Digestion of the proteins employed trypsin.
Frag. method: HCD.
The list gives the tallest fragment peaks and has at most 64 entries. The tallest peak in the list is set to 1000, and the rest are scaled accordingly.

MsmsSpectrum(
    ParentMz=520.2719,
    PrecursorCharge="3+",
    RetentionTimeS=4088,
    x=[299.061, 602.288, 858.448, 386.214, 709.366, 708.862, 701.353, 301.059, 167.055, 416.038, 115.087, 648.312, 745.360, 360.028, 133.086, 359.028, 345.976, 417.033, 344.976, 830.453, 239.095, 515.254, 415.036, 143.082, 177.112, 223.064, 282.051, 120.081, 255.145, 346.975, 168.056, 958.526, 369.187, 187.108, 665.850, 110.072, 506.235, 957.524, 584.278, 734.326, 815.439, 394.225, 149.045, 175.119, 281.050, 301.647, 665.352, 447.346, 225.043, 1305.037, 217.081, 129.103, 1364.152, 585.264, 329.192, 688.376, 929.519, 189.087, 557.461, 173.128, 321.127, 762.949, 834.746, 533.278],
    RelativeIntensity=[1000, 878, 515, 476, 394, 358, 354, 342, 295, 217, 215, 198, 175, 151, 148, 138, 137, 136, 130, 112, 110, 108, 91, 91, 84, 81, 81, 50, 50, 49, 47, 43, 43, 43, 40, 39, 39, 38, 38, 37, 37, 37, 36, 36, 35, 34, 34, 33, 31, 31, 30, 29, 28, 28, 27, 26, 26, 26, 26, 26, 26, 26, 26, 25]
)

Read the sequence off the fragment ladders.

The precursor sits at m/z 520.2719 with charge 3+, so the neutral mass is 1557.794 Da.

The y series is read from the C-terminus and starts from water plus a proton (19.018):
y1 175.119: +156.101 = R
y3 329.192: +154.073 = a mass that would fit G + P
y4 386.214: +57.022 = G
y5 515.254: +129.040 = E
y6 602.288: +87.034 = S
y7 701.353: +99.065 = V
Last y ion to whole peptide (MH+): 857.45 = a gap that this step does not resolve

With a proton (1.007) as the starting point, the b ladder from the N-terminus reads:
b(n) 143.082: +142.075 = a mass that would fit A + A
b(n) 533.278: +390.196 = a gap that this step does not resolve
b(n) 648.312: +115.034 = D
b(n) 745.360: +97.048 = P
b(n) 858.448: +113.088 = L/I
b(n) 957.524: +99.076 = V

These steps get as far as {142.075}{390.196}DPLVSEG{154.073}R, leaving the gaps open. Each L may be isoleucine.

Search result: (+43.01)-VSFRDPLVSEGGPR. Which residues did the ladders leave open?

Gap 142.075 -> (+43.01)-V (142.074)
Gap 390.196 -> SFR (390.202)
Gap 154.073 -> GP (154.074)
The peptide's calculated mass is 1557.790 Da.

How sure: 99%
Marked peaks: 175.12 -> y1 | 329.19 -> y3 | 386.21 -> y4 | 515.25 -> y5 | 602.29 -> y6 | 301.65 -> y6(2+) | 701.35 -> y7 | 665.35 -> y12(2+) | 708.86 -> y13(2+) | 143.08 -> b1 | 533.28 -> b4 | 648.31 -> b5 | 745.36 -> b6 | 858.45 -> b7 | 957.52 -> b8 | 255.15 -> y2-NH3 | 369.19 -> y4-NH3 | 584.28 -> y6-H2O | 585.26 -> y6-NH3 | 115.09 -> a1 | 830.45 -> a7 | 929.52 -> a8 | 187.11 -> VS internal | 189.09 -> SE-CO internal | 217.08 -> SE internal | 506.24 -> SFRD internal | 120.08 -> immonium F | 665.85 -> y12(2+) iso1 | 709.37 -> y13(2+) iso1 | 958.53 -> b8 iso1